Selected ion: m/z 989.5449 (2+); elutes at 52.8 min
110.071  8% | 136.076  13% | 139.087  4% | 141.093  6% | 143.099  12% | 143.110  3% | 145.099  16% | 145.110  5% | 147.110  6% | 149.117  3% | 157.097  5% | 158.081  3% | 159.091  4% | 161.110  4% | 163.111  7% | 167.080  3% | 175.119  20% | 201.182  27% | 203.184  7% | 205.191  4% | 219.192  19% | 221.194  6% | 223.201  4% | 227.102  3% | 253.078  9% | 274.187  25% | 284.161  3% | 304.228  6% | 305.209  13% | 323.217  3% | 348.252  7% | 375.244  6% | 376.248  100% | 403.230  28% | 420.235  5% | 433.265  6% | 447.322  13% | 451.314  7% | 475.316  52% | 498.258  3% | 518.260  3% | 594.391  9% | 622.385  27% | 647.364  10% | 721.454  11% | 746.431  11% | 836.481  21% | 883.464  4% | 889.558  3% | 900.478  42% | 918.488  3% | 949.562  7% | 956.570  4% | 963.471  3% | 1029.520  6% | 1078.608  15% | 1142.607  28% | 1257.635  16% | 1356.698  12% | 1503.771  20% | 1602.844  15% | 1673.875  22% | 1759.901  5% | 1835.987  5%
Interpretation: [+304.2054]-AVFVDLEPSVVDEVR
Probability correct: 99%
Mods: an iTRAQ 8-plex tag on the N-terminus; Precursor error: +1.4 ppm; Cleavages seen: 11 of 14; Order taken from the database: P8-V11
Peak identities:
175.119 y1 +R
274.187 y2 +V
403.230 y3 +E
518.260 y4 +D
900.478 y8
1029.520 y9 +E
1142.607 y10 +L
1257.635 y11 +D
1356.698 y12 +V
1503.771 y13 +F
1602.844 y14 +V
376.248 b1 +[+304.2054]-A
475.316 b2 +V
622.385 b3 +F
721.454 b4 +V
836.481 b5 +D
949.562 b6 +L
1078.608 b7 +E
348.252 a1
447.322 a2
594.391 a3
227.102 EP internal
284.161 PSV internal
498.258 PSVVD internal

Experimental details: Sample from Penaeus vannamei. Sample details: material: hepatopancreas; treatment: white spot syndrome virus infection; time: 12 h post infection. Cleaved with trypsin. The mass spectrometer used for acquisition was Q Exactive HF.